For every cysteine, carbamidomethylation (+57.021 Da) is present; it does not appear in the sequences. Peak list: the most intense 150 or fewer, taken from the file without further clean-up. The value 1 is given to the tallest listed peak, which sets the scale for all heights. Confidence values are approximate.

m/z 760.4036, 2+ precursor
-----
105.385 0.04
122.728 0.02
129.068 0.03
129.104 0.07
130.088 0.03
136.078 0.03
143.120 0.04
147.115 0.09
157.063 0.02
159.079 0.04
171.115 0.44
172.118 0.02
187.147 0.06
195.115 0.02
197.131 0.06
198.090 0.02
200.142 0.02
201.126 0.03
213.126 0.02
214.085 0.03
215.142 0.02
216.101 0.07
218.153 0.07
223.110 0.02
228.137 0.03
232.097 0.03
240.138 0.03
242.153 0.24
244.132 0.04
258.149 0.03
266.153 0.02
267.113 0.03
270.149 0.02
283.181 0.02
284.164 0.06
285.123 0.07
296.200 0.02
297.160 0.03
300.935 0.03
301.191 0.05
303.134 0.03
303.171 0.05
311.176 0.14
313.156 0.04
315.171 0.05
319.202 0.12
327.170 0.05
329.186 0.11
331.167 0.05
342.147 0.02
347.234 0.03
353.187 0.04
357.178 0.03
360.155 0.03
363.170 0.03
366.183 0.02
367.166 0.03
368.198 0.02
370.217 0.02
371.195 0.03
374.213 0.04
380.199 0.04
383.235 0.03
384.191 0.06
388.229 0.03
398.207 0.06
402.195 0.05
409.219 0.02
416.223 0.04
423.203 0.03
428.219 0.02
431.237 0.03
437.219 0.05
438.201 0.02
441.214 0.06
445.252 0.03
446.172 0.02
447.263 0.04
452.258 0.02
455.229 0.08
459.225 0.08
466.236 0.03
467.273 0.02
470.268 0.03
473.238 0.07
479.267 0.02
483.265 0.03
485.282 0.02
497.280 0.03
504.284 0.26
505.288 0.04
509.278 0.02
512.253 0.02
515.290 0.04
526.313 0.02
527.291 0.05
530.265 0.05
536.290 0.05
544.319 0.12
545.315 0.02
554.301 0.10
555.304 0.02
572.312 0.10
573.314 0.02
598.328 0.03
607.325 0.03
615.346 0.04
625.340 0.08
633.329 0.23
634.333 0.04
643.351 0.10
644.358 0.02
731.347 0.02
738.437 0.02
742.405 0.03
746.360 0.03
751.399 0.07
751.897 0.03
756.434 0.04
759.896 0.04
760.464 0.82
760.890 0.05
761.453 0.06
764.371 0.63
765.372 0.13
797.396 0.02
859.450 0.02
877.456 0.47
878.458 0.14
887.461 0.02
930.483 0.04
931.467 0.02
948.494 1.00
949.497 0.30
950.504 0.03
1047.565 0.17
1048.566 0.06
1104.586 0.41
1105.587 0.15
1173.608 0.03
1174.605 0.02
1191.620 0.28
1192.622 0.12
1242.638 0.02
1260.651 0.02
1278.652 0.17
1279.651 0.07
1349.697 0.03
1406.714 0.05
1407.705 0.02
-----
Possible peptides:
  LGASSGVAIMEGQTAK: 0.99
Precursor error: +14.1 ppm
Share of listed intensity explained: 70%
Bond coverage: 15 of 15
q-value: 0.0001
Protein match: Deoxyribose-phosphate aldolase (deoC, A0AAW9JNJ1)
Residues: 205-220
Protein's organism: Carnobacterium maltaromaticum
Matched peaks:
948.494,y9
764.371,y7
877.456,y8
171.115,b2
1104.586,y11
949.497,y9 13C
1191.620,y12
504.284,y5
242.153,b3
633.329,y6
1047.565,y10
1278.652,y13
1105.587,y11 13C
878.458,y8 13C
311.176,b4-H2O
765.372,y7 13C
319.202,y3
544.319,a7
1192.622,y12 13C
329.186,b4
643.351,b8
572.312,b7
554.301,b7-H2O
147.115,y1
455.229,b6-H2O
625.340,b8-H2O
1279.651,y13 13C
218.153,y2
216.101,GAS internal
751.399,parent-H2O++
473.238,b6
129.104,y1-H2O
1048.566,y10 13C
398.207,b5-H2O
301.191,y3-H2O
1406.714,y15
331.167,SSGV internal
315.171,SGVA internal
756.434,b9
159.079,AS internal
634.333,y6 13C
416.223,b5
143.120,a2
447.263,y4
930.483,y9-H2O
505.288,y5 13C
244.132,SGV internal
130.088,y1-NH3
950.504,y9 13C2
201.126,y2-NH3
303.134,GASS internal
751.897,parent-H2O++ 13C
228.137,GVA internal
1349.697,y14
232.097,SSG internal
214.085,SSG-H2O internal
466.236,y9-NH3++
746.360,y7-H2O
1173.608,y12-H2O
129.068,GA internal
198.090,GAS-H2O internal
1260.651,y13-H2O
555.304,b7-H2O 13C
644.358,b8 13C
859.450,y8-H2O
931.467,y9-NH3
172.118,b2 13C
200.142,y2-H2O
573.314,b7 13C
1174.605,y12-H2O 13C

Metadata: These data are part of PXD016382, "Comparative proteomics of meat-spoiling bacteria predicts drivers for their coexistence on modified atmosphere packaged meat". Sample details: material: bacterial cells; medium: meat simulation medium; time: exponential growth phase. Digestion: trypsin. These are HCD spectra acquired on Q Exactive HF-X.